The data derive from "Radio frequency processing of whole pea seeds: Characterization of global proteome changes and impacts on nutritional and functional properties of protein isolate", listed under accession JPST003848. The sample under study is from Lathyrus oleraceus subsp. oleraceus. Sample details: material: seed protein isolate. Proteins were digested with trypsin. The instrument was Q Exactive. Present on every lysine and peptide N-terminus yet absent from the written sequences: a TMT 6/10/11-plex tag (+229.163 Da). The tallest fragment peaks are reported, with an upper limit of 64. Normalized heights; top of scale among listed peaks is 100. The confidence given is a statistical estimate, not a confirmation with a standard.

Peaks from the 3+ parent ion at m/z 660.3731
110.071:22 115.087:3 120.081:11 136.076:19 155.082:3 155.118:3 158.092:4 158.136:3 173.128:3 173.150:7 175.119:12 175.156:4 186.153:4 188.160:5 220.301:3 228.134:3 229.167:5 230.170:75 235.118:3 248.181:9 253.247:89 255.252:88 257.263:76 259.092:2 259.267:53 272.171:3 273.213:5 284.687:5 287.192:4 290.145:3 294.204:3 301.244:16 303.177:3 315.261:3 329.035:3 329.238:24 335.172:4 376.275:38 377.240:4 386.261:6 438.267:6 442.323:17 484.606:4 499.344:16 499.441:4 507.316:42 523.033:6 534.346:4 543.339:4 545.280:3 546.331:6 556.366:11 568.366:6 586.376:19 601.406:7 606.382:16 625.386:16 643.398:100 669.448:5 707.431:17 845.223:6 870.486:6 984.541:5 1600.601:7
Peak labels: imm(Y) (136.08), tag ion (230.17), a1 (301.24), b1 (329.24), y1 (376.28), b2 (442.32), b3 (499.34), y2 (507.32), b4-H2O (568.37), b4 (586.38), y3 (606.38), b5-H2O (625.39), b5 (643.40), y4 (707.43), y6 (984.54)
Putative IDs:
#1 VIGSGPPGTNYTVMK (99%)
Chemical formula: C83[13C]8H149N19[15N]2O25S
Calculated monoisotopic mass: 1978.0963 Da
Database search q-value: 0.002
Source protein: dihydropyrimidine dehydrogenase (NADP(+)) (KIW84_010769, A0A9D4YPW3)
Position in protein: 64-78
Species: Pisum sativum
Neutral mass: 1978.097 Da
Residues whose order the peaks leave open: P6-T9, N10-Y11